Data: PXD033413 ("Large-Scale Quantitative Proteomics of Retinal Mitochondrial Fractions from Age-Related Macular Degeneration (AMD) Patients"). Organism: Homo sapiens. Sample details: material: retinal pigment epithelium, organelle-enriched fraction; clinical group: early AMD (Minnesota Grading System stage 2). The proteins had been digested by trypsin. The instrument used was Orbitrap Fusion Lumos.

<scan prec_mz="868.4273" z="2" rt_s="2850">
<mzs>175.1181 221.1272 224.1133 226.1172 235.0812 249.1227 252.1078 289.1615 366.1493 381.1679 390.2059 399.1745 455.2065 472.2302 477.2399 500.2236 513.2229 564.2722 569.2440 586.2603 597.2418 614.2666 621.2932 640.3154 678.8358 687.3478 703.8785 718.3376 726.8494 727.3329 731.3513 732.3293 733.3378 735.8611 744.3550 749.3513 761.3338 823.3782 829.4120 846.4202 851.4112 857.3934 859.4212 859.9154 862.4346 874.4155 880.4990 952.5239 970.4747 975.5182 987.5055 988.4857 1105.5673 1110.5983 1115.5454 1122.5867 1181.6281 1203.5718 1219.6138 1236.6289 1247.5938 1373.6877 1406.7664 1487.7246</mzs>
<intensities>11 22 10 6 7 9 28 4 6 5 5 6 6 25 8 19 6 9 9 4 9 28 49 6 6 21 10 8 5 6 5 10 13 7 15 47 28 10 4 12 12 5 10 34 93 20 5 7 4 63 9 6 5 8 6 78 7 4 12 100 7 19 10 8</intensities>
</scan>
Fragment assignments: 175.1181 (y1 +R) | 289.1615 (y2 +N) | 390.2059 (y3 +T) | 477.2399 (y4 +S) | 564.2722 (y5 +S) | 621.2932 (y6 +G) | 749.3513 (y7 +Q) | 862.4346 (y8 +L) | 975.5182 (y9 +I) | 1122.5867 (y10 +F) | 1236.6289 (y11 +N) | 1373.6877 (y12 +H) | 687.3478 (y12^2+) | 1487.7246 (y13 +N) | 249.1227 (b2 +TF) | 500.2236 (b4 +NH) | 614.2666 (b5 +N) | 761.3338 (b6 +F) | 874.4155 (b7 +I) | 987.5055 (b8 +L) | 732.3293 (y7-NH3) | 1105.5673 (y10-NH3) | 1219.6138 (y11-NH3) | 678.8358 (y12-NH3^2+) | 735.8611 (y13-NH3^2+) | 597.2418 (b5-NH3) | 857.3934 (b7-NH3) | 970.4747 (b8-NH3) | 221.1272 (a2) | 472.2302 (a4) | 733.3378 (a6) | 846.4202 (a7) | 859.4212 (precursor-H2O^2+) | 859.9154 (precursor-NH3^2+) | 224.1133 (internal NH-CO) | 252.1078 (internal NH) | 366.1493 (internal NHN) | 399.1745 (internal FNH) | 513.2229 (internal FNHN)
Assignment: TFNHNFILQGSSTNR
Estimated confidence: 99%
Mods: none
Chemical formula: C75H114N24O24
Precursor error: -2.1 ppm
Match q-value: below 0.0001
Organism: Homo sapiens